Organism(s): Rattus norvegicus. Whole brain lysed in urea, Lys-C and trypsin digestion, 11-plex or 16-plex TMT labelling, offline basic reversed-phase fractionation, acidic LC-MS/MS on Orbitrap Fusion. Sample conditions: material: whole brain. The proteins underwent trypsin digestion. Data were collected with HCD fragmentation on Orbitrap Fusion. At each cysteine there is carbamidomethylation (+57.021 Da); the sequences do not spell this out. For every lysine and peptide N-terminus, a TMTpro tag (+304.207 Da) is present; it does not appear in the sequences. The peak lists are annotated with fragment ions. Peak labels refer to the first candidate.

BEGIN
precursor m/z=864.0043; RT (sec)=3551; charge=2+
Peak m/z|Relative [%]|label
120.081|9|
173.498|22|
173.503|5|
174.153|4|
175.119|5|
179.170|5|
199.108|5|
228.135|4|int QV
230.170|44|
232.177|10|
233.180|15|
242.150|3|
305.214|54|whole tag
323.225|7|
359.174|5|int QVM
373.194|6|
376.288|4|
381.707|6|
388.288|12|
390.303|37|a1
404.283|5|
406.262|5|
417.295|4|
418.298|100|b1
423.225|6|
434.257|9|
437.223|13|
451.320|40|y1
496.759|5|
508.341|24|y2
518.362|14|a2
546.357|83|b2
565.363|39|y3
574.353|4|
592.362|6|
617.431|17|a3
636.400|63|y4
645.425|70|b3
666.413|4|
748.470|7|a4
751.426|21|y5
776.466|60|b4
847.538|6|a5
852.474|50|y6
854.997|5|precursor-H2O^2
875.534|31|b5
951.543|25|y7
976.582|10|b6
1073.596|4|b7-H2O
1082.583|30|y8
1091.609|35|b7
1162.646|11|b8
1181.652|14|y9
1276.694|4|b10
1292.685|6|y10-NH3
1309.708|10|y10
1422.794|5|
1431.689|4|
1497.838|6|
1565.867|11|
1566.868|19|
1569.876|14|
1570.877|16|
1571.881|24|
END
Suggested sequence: LQVMVTDAGGK
Estimated confidence: 0.99
Next best: none in contention
Elemental formula: C63[13C]14H133N15[15N]4O22S | Precursor mass error: -0.2 ppm | Matched intensity: 73% | Order not shown by the fragments: none